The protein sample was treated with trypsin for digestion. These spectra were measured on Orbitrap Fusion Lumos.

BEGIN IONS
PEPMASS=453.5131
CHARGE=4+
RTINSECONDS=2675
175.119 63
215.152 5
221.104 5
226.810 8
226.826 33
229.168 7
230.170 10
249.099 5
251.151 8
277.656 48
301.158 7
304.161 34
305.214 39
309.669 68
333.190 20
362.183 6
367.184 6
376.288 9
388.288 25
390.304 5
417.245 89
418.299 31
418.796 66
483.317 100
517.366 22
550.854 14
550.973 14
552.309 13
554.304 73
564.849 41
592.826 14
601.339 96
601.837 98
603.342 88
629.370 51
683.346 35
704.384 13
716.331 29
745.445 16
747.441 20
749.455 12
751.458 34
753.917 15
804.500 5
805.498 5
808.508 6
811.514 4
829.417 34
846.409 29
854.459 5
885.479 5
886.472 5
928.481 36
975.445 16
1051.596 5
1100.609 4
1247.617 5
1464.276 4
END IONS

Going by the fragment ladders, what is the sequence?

A precursor at m/z 453.5131 with charge 4+ means a neutral mass of 1810.023 Da.

From a start of water plus a proton (19.018), the y ions read from the C-terminal end:
y1 175.119: +156.101 = R
y2 304.161: +129.042 = a gap consistent with E
y3 417.245: +113.084 = L/I
y4 554.304: +137.059 = H
y5 683.346: +129.042 = E
y6 846.409: +163.063 = Y
y7 975.445: +129.036 = E
Difference between MH+ and the last y ion: 835.59 = a gap (could be K(+304.21) + V, after taking off the terminal +304.21, in either order)

So far the sequence reads {835.59}EYEHL{129.042}R, with masses in place of the unread parts. Leu and Ile weigh the same, so both are written L.

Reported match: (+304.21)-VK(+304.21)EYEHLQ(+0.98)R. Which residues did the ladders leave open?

835.59: (+304.21)-VK(+304.21), 835.578 by calculation
129.042: Q(+0.98), 129.043 by calculation
Peptide mass: 1810.023 Da (calculated).

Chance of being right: 99%
Ion assignments: 175.119 [y1] | 251.151 [int HL] | 277.656 [y4 2+] | 304.161 [y2] | 305.214 [tag ion] | 376.288 [a1] | 417.245 [y3] | 418.796 [b2 2+] | 483.317 [b3 2+] | 554.304 [y4] | 564.849 [b4 2+] | 629.370 [b5 2+] | 683.346 [y5] | 704.384 [y8 2+] | 846.409 [y6] | 854.459 [int K(+304.21)EYE] | 975.445 [y7]